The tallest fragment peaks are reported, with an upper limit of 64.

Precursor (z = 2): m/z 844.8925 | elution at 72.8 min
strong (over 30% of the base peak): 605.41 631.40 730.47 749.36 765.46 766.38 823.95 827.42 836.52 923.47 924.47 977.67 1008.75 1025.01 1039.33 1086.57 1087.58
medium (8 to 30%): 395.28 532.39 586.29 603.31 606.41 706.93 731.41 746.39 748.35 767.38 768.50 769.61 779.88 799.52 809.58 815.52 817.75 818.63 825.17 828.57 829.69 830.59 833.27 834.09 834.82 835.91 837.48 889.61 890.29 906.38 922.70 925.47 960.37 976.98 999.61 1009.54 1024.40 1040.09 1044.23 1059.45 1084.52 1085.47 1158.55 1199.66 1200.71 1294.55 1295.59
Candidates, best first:
* SGGQC[+57.0215]LYSAC[+57.0215]PIFTK, firm, 99%
Precursor mass error: +0.4 ppm
Bonds covered: 7 of 14
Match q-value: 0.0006
Protein match: Beta-defensin 1 (DEFB1, P60022)
Organism: Homo sapiens
Precursor neutral mass: 1687.770 Da
Cleavage: one end was not made by the enzyme
Order not shown by the fragments: S1-C5, P11-I12, F13-K15
Peaks accounted for: 395.28 -> y3 | 586.29 -> b6-NH3 | 603.31 -> b6 | 605.41 -> y5 | 606.41 -> y5 isotope | 748.35 -> b7-H2O | 749.36 -> b7-NH3 | 765.46 -> y6 | 766.38 -> b7 | 767.38 -> b7 isotope | 835.91 -> prec-H2O^2+ | 836.52 -> y7 | 837.48 -> y7 isotope | 923.47 -> y8 | 1084.52 -> b10 | 1085.47 -> b10 isotope | 1086.57 -> y9 | 1087.58 -> y9 isotope | 1199.66 -> y10 | 1294.55 -> b12 | 1295.59 -> b12 isotope

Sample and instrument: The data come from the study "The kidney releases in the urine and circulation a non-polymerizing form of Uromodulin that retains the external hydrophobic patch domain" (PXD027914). Species sampled: Homo sapiens. Sample details: method: Orbitrap Fusion Lumos, trypsin digest, CID. Digested with trypsin. Note that fragmentation was by CID. MS2 resolution: low (0.5 m/z tolerance).